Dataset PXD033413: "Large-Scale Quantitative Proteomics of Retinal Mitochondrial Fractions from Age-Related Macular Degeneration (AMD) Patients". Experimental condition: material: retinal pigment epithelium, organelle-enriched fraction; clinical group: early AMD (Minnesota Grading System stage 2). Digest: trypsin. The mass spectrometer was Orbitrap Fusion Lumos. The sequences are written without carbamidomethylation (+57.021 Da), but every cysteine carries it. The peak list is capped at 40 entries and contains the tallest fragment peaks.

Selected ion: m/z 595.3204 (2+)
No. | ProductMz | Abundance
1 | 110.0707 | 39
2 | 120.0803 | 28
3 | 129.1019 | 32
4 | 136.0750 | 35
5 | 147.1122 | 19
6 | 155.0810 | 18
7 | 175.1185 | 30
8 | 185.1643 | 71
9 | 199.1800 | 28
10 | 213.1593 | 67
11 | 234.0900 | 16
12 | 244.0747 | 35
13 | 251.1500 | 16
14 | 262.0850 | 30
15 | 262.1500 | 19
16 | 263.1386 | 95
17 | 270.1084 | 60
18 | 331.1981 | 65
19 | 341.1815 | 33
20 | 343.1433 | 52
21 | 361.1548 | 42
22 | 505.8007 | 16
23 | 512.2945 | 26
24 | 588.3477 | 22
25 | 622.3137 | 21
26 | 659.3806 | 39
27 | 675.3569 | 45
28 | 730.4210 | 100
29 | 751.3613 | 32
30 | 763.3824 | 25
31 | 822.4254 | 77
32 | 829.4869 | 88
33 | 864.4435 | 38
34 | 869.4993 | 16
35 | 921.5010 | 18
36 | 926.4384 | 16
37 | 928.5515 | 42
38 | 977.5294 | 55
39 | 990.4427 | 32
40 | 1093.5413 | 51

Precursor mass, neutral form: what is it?
With 1.00728 as the proton mass, (m/z − 1.00728) × 2 = 1188.626 Da.

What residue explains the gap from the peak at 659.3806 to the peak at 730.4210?
The step is 71.0404; alanine (A) has residue mass 71.0371 and matches it.

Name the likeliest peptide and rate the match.
CTVVAAVLGSGR
How sure: very strong

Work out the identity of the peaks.
175.1185 y1 | 588.3477 y6 | 659.3806 y7 | 730.4210 y8 | 829.4869 y9 | 928.5515 y10 | 262.0850 b2 | 361.1548 b3 | 244.0747 b2-H2O | 343.1433 b3-H2O | 234.0900 a2

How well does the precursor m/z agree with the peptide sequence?
-1.9 ppm, based on a calculated m/z of 595.3215.